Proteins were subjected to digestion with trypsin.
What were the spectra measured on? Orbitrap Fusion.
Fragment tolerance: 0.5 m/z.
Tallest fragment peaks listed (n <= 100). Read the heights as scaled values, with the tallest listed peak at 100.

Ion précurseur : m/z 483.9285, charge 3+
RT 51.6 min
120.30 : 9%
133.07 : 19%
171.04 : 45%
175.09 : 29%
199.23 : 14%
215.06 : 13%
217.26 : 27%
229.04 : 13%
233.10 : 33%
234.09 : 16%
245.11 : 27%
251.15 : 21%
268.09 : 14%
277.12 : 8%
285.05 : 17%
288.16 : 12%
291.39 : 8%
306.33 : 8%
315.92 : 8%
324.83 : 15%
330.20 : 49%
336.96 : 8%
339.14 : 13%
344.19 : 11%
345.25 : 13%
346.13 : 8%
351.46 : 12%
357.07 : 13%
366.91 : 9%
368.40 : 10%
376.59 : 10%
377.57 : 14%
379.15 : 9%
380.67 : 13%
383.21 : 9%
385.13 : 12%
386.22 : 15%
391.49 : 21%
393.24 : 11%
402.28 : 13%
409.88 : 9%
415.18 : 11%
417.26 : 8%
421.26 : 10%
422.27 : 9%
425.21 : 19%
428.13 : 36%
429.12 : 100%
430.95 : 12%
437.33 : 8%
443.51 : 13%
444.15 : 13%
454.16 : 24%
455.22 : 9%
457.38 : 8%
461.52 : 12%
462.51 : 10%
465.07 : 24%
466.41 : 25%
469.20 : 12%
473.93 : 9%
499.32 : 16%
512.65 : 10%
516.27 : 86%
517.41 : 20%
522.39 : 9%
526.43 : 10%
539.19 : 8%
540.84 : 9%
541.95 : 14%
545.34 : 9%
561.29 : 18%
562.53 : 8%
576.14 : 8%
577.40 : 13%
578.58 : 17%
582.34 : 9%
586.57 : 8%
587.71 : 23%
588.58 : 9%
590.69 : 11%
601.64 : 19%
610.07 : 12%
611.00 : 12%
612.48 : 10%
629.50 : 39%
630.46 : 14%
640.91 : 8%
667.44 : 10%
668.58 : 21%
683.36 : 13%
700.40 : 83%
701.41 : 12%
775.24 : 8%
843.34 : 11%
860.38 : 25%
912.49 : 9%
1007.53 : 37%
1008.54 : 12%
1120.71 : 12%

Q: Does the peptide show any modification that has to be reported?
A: Yes. Reportable: carbamidomethylation on C6.

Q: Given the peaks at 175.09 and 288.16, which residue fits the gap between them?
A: The observed gap, 113.07, agrees with the residue mass of leucine or isoleucine (L/I), 113.08.

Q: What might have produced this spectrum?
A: VVMLFC[Carbamidomethyl]ALNNIR - very strong

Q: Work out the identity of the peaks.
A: a2 (171.04); y1 (175.09); b2 (199.23); y2 (288.16); b3 (330.20); y3 (402.28); b4-H2O (425.21); y7²⁺ (430.95); y4 (516.27); y4+i (517.41); y5 or b11-H2O²⁺ (629.50); y6 (700.40); y6+i (701.41); y7 (860.38); y8 (1007.53); y8+i (1008.54)